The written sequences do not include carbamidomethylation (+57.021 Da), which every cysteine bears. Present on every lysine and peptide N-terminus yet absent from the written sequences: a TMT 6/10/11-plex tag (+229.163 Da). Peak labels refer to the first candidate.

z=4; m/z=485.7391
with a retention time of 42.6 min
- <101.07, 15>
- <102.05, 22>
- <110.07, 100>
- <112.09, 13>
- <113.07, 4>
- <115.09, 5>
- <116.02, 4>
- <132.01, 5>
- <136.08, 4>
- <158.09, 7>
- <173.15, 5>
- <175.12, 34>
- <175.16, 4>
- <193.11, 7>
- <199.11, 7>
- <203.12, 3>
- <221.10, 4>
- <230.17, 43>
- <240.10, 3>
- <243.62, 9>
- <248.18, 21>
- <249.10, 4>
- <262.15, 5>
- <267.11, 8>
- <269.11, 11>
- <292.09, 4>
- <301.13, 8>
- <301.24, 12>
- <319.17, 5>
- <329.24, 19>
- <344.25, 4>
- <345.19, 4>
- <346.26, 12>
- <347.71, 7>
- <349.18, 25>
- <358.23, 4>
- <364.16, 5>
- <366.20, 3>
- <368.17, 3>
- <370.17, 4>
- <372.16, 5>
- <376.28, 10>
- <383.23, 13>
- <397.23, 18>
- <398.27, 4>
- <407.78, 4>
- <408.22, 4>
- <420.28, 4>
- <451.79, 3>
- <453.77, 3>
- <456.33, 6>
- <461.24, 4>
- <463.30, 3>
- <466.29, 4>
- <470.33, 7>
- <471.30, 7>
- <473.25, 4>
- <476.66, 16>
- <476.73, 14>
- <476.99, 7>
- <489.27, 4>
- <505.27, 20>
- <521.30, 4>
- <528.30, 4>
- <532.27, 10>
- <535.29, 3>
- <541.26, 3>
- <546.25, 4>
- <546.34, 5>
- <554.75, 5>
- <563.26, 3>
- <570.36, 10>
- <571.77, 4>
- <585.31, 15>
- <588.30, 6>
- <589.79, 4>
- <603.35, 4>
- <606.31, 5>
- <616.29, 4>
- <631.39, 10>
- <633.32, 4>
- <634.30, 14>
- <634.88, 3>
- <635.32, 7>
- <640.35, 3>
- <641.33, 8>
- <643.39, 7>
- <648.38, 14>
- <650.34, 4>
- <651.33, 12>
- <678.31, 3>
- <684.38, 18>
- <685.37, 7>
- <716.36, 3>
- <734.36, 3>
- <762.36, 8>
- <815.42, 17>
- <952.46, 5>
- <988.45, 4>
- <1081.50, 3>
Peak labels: 101.07 is immonium Q; 102.05 is immonium E; 110.07 is immonium H; 112.09 is immonium R-NH3; 158.09 is y1-NH3; 175.12 is y1; 230.17 is cleaved tag; 243.62 is y4 2+; 262.15 is y2; 301.24 is a1; 329.24 is b1; 349.18 is y3; 368.17 is HMV internal; 408.22 is y7 2+; 476.73 is y8 2+; 489.27 is b2; 532.27 is y9-H2O 2+; 541.26 is y9 2+; 554.75 is b7-NH3 2+; 563.26 is b7 2+; 585.31 is y5; 678.31 is b9 2+; 684.38 is y6; 815.42 is y7; 952.46 is y8; 988.45 is b6; 1081.50 is y9
Peptide call: VCEQP(ox)EHMVVHSSR
Confidence in the match: very high
Modifications: oxidation on P5 | Theoretical neutral mass: 1938.9243 Da | Mass error: +1.5 ppm | Stretches of unproven order: E3-P5

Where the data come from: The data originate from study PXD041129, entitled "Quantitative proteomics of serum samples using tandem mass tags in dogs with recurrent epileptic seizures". organism=Canis lupus. Sample details: material: serum. Proteins were proteolysed with trypsin. Measurements were performed with Q Exactive as the instrument.